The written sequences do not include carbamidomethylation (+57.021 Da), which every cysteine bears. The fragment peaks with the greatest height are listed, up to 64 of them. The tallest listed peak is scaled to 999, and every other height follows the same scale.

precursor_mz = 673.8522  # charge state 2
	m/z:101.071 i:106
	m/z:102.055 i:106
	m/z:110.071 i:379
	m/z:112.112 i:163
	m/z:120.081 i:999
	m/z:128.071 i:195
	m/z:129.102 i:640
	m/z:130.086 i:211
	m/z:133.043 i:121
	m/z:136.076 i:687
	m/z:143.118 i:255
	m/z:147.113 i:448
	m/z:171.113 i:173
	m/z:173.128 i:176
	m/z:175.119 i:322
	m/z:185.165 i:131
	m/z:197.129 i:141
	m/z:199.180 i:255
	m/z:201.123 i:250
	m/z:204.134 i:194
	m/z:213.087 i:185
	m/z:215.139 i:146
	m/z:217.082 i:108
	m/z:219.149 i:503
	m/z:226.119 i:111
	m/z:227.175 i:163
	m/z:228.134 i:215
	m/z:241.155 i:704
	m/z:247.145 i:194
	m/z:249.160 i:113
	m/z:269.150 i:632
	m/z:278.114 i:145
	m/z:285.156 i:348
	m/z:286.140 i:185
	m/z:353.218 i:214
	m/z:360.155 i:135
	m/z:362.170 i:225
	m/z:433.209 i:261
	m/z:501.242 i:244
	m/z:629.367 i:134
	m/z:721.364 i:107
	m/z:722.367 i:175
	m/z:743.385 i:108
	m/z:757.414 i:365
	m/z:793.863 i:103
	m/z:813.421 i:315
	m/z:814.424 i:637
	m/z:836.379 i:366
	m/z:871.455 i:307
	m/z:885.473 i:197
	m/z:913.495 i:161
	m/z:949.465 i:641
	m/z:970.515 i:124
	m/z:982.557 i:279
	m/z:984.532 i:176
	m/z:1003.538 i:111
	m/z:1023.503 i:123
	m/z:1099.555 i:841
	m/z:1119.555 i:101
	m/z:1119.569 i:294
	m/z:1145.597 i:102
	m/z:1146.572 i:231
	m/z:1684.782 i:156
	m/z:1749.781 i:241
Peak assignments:
y1+ +K 147.113
y2+ +G 204.134
y8+ 836.379
y9+ +L 949.465
y11+ +GI 1119.569
b2+ +LN 228.134
b3+ +G 285.156
y1-H2O+ 129.102
y1-NH3+ 130.086
y9-CH4SO+ 885.473
imm. E 102.055
Peptide: LNGILADEM[Oxidation]GLGK, probability 0.50; or INGILADEM[Oxidation]GLGK, probability 0.50
Leucine and isoleucine cannot be told apart here.
Neutral mass: 1345.690 Da

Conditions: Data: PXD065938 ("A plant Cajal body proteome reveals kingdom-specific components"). The sample is from Nicotiana benthamiana. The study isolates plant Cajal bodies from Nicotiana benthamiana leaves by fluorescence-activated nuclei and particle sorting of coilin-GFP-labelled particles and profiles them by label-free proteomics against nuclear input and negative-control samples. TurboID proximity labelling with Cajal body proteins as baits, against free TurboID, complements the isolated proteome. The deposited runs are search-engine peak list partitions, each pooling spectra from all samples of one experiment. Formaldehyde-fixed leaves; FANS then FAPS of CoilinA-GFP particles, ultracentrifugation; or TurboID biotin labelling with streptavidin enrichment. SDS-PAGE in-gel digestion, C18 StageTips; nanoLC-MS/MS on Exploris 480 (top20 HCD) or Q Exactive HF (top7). Experimental condition: material: leaf nuclear fractions and isolated Cajal bodies; extract: fluorescence-activated sorted nuclei and particles, crosslink reversed; method: label-free, Orbitrap Exploris 480, top20 HCD; pooled peak list. Proteolysis: trypsin. These are deconvoluted peaks, so an ion of higher charge, the precursor included, can appear at its 1+ m/z.